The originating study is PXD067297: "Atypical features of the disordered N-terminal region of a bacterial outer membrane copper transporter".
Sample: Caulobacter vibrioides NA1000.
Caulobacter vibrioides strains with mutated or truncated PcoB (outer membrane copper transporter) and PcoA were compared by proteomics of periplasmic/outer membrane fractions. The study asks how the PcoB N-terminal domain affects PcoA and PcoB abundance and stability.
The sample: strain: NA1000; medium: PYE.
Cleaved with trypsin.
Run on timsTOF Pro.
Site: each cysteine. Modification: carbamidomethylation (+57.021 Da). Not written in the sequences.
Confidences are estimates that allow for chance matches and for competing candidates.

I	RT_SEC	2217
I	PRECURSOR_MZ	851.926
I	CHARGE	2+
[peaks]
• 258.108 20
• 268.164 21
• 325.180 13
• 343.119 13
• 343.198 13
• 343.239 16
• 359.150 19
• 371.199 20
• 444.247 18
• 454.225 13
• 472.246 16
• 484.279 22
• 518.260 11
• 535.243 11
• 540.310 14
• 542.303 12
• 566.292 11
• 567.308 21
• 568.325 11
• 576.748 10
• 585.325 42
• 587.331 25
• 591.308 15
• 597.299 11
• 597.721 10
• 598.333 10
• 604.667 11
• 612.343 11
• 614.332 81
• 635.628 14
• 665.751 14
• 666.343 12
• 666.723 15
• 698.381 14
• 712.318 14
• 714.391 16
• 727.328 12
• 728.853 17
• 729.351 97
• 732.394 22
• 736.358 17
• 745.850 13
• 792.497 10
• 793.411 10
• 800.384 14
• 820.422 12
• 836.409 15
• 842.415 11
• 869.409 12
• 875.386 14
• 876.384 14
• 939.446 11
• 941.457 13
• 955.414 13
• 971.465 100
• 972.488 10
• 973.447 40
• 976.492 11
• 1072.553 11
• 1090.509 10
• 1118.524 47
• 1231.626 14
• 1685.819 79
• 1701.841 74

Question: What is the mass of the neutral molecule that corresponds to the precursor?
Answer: With 1.00728 as the proton mass, (m/z − 1.00728) × 2 = 1701.837 Da.

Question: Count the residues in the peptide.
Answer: 15 residues long.

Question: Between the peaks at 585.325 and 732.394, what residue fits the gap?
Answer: It works out to 147.069, which fits phenylalanine (F) (residue mass 147.068).

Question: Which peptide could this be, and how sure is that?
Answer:
1. LTQELFGNADPDLNR, 99%

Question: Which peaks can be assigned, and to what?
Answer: 614.332 (y5); 729.351 (y6); 800.384 (y7); 971.465 (y9); 1118.524 (y10); 1231.626 (y11); 343.198 (b3); 472.246 (b4); 585.325 (b5); 732.394 (b6); 597.299 (y5-NH3); 712.318 (y6-NH3); 736.358 (y13-NH3++); 454.225 (b4-H2O); 567.308 (b5-H2O); 714.391 (b6-H2O); 444.247 (a4); 258.108 (internal-QE); 518.260 (internal-QELF)

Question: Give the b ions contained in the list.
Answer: b3, b4, b5 and b6.

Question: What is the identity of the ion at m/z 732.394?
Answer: You are looking at b6 at m/z 732.394, which corresponds to the first 6 residues (LTQELF), charge 1+.